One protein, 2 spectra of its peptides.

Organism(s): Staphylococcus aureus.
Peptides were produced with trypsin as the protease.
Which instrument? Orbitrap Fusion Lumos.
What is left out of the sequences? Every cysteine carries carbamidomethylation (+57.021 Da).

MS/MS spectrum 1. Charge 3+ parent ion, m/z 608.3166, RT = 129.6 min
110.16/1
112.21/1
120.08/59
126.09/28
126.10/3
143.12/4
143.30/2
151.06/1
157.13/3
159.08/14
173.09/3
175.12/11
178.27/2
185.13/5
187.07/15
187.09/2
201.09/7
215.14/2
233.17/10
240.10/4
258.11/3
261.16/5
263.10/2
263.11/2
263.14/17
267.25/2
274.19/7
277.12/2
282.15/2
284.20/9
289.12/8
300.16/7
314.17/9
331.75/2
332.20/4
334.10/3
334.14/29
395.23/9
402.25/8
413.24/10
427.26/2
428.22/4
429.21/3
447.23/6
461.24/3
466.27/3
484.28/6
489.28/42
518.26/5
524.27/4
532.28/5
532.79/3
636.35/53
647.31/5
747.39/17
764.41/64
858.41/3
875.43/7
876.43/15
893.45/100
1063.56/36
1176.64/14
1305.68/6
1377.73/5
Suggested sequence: DAFLAELK[Acetyl]EQFSQVR
Certainty: 0.90
Fragment ions:
mz,ion
120.08,immonium F
126.09,immonium K(ac)-NH3
143.12,immonium K(ac)
157.13,int. LA-CO
159.08,a2
173.09,int. AE-CO
175.12,y1
185.13,int. LA
187.07,b2
201.09,int. AE
233.17,int. FL-CO
240.10,int. EQ-H2O
258.11,int. EQ
261.16,int. FL
274.19,y2
282.15,int. K[Acetyl]E-H2O
284.20,int. LK[Acetyl]
300.16,int. K[Acetyl]E
314.17,int. LAE
332.20,int. AFL
334.14,b3
395.23,int. ELK[Acetyl]-H2O
402.25,y3
413.24,int. ELK[Acetyl]
427.26,int. LAEL
428.22,int. K[Acetyl]EQ
447.23,b4
461.24,int. FLAE
484.28,int. AELK[Acetyl]
489.28,y4
518.26,b5
532.28,y8++
636.35,y5
647.31,b6
747.39,y6-NH3
764.41,y6
875.43,y7-H2O
876.43,y7-NH3
893.45,y7
1063.56,y8
1176.64,y9
1305.68,y10

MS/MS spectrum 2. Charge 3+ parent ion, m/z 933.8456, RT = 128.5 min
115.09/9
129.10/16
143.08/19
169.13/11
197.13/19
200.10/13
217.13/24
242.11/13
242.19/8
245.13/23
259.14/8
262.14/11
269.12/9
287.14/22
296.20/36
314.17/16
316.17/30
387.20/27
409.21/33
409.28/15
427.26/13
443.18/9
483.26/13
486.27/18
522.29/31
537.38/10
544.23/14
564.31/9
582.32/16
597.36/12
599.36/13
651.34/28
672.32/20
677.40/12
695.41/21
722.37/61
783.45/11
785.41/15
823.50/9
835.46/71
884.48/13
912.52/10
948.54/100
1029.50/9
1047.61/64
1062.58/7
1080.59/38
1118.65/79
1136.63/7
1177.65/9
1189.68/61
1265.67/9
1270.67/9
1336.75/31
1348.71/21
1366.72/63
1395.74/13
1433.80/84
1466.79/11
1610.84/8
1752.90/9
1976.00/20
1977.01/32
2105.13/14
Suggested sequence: AAGSPVVLKPSEETPFAAVILAEIFDK
Certainty: 0.99
Fragment ions:
mz,ion
115.09,a2
129.10,y1-H2O
143.08,b2
169.13,int. PV-CO
197.13,int. PV
200.10,b3
217.13,int. PF-CO
242.11,int. GSP
242.19,int. LK
245.13,int. PF
259.14,a4
262.14,y2
269.12,b4-H2O
287.14,b4
296.20,int. PVV
314.17,int. LAE
316.17,int. PFA
387.20,int. PFAA
409.21,y3
409.28,int. PVVL
427.26,int. ILAE
443.18,int. PSEE
483.26,b6
486.27,int. PFAAV
522.29,y4
537.38,int. PVVLK
544.23,int. PSEET
564.31,b7-H2O
582.32,b7
599.36,int. PFAAVI
651.34,y5
677.40,b8-H2O
695.41,b8
722.37,y6
823.50,b9
835.46,y7
948.54,y8
1047.61,y9
1118.65,y10
1136.63,b12
1189.68,y11
1265.67,b13
1336.75,y12
1348.71,b14-H2O
1366.72,b14
1433.80,y13
1610.84,b16
1752.90,b18
1977.01,y18
2105.13,y19

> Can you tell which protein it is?
Putative aldehyde dehydrogenase (SAV2122, Q99SD6).

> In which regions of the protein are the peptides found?
AAGSPVVLKPSEETPFAAVILAEIFDK (162-188), DAFLAELKEQFSQVR (293-307).

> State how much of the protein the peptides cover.
Out of 475 residues, 42; that is 9%.